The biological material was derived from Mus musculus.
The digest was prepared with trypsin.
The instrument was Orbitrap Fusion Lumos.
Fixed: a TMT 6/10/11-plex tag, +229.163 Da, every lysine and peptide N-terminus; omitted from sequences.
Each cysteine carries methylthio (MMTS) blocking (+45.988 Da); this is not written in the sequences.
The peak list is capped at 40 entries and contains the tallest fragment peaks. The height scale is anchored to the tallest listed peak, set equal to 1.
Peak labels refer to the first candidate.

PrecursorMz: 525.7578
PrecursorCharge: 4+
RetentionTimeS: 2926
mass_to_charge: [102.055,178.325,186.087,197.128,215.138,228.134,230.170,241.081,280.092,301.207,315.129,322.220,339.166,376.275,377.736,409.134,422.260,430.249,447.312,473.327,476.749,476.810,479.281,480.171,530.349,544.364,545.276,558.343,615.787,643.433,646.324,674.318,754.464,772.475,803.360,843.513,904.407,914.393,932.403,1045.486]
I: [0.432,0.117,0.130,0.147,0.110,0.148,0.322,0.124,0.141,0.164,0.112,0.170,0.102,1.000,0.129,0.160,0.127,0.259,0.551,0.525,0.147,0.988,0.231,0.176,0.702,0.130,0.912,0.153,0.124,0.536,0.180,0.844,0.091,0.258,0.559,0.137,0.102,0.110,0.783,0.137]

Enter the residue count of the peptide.
14 amino acid residues.

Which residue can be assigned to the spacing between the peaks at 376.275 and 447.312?
gap=71.037; residue=alanine (A); residue mass=71.037

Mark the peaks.
y1 376.275 | y2 447.312 | b1 301.207 | b2 430.249 | b3 545.276 | b4 674.318 | b5 803.360 | b6 932.403 | b7 1045.486 | y3-H3PO4 530.349 | y4-H3PO4 643.433 | y4-H3PO4 2+ 322.220 | y5-H3PO4 772.475 | y6-H3PO4 843.513 | y6-H3PO4 2+ 422.260 | y7-H3PO4 2+ 479.281 | b6-H2O 914.393 | a4 646.324 | a6 904.407 | int(NA) 186.087 | int(IN) 228.134 | int(NAE) 315.129 | immonium E 102.055 | intact tag 230.170

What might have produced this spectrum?
1. AEDEEEINAELT[Phospho]AK | secure

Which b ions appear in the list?
b1, b2, b3, b4, b5, b6 and b7.

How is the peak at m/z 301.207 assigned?
For m/z 301.207, the assignment is b1: the first residue (A), charge 1+.

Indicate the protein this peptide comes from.
Myosin-2 (Myh2, G3UW82), residues 933 to 946 (other genes whose proteins hold it: 4).